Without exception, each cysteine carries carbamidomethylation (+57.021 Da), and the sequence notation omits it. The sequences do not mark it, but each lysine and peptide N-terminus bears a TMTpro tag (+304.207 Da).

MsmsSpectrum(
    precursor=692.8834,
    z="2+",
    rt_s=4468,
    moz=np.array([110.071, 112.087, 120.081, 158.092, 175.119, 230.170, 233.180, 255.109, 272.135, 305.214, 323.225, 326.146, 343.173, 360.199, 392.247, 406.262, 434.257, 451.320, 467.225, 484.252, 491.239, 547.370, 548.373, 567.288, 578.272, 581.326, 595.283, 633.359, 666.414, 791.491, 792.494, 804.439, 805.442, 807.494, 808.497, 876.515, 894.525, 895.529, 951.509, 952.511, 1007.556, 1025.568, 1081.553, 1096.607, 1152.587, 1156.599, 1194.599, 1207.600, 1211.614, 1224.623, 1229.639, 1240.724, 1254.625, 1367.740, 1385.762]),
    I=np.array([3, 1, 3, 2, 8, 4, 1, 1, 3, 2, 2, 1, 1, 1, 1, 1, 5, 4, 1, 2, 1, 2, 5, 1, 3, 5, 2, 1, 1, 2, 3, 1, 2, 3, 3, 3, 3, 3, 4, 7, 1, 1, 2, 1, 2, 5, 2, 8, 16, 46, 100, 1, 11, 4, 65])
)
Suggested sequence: EFLLSMANR, good, 90%
Elemental formula: C55[13C]7H102N14[15N]2O17S
Calculated mass: 1383.7505 Da
Precursor mass error: +1.3 ppm
Share of listed intensity explained: 15%
Protein's organism: Rattus norvegicus
Neutral mass: 1383.752 Da
Stretches of unproven order: none
Fragment assignments: immonium R-17 = 112.087, immonium F = 120.081, y1-17 = 158.092, y1 = 175.119, y2-17 = 272.135, intact tag = 305.214, y3-17 = 343.173, y3 = 360.199, a1 = 406.262, b1 = 434.257, y4 = 491.239, y5 = 578.272, b2 = 581.326, a3 = 666.414, y7 = 804.439, b4 = 807.494, b5-18 = 876.515, b5 = 894.525, y8 = 951.509, b6-18 = 1007.556, b6 = 1025.568, b7 = 1096.607

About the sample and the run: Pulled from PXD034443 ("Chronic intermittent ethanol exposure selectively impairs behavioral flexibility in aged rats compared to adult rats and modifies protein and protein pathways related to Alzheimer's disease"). The analysed material came from Rattus norvegicus. Recorded for this sample: material: hippocampus; time: young adult (8 weeks old at start); tmt mix: ethanol gavage and water gavage rats; fraction: 13. Digestion was done with trypsin. The data come from Q Exactive HF.